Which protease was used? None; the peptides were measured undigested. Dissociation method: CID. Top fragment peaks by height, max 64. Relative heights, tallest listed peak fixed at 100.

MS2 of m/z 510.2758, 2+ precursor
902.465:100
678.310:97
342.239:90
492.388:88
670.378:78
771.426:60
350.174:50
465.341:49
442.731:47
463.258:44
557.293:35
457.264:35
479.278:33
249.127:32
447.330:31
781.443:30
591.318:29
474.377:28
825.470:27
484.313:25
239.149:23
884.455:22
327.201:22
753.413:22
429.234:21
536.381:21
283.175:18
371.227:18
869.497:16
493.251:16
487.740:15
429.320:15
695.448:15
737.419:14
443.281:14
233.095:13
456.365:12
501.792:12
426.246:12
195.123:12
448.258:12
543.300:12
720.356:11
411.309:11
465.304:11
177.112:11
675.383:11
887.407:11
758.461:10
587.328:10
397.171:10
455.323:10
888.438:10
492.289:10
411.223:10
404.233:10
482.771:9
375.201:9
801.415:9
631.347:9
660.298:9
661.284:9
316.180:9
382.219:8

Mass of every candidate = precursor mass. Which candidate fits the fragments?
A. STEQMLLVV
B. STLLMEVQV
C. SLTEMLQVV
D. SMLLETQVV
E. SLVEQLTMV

The answer is E. Match counts for b and y ions: 1 for A, 1 for B, 1 for C, 1 for D and 10 for E.

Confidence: near certain
Peak labels:
  249.127 y(2)
  350.174 y(3)
  411.223 b(4)-H2O
  429.234 b(4)
  463.258 y(4)
  557.293 b(5)
  591.318 y(5)
  670.378 b(6)
  720.356 y(6)
  753.413 b(7)-H2O
  771.426 b(7)
  801.415 y(7)-H2O
  884.455 b(8)-H2O
  902.465 b(8)